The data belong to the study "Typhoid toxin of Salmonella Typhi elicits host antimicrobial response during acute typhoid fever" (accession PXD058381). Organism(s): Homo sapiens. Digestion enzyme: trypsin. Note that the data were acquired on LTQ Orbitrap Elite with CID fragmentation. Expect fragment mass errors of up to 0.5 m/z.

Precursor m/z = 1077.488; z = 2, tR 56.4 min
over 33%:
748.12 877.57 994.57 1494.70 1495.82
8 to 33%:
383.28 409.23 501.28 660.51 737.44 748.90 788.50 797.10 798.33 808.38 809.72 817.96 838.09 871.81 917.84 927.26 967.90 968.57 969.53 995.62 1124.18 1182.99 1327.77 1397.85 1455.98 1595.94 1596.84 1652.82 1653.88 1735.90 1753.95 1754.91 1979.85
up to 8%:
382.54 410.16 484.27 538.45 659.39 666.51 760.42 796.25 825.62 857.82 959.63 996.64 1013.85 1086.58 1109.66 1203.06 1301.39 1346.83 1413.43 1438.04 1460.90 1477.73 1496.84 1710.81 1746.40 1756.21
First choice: (fo)-ATTVTGTPC(cam)QDWAAQEPHR - 85%; alternatively something else - 15%
Mods: formylation on the N-terminus and carbamidomethylation on C9
Elemental formula: C90H136N28O32S
Share of listed intensity explained: 68%
Backbone bonds with an ion: 14 of 18
Protein: Plasminogen (PLG, P00747)
Taxon: Homo sapiens
Order not fixed by the main ion series: A1-T3, C9-Q10, P17-H18
Assignments: 409.23 is y_3; 538.45 is y_4; 666.51 is y_5; 737.44 is y_6; 808.38 is y_7; 994.57 is y_8; 1109.66 is y_9; 1397.85 is y_11; 1494.70 is y_12; 748.12 is y_12(2+); 1595.94 is y_13; 798.33 is y_13(2+); 1652.82 is y_14; 1753.95 is y_15; 877.57 is y_15(2+); 927.26 is y_16(2+); 660.51 is b_7; 1346.83 is b_12; 1979.85 is b_18; 1477.73 is y_12-NH3; 817.96 is y_14-H2O(2+); 1735.90 is y_15-H2O; 968.57 is y_17-H2O(2+); 383.28 is b_4-H2O; 484.27 is b_5-H2O; 995.62 is y_8 M+1; 1495.82 is y_12 M+1; 1596.84 is y_13 M+1; 1653.88 is y_14 M+1; 1754.91 is y_15 M+1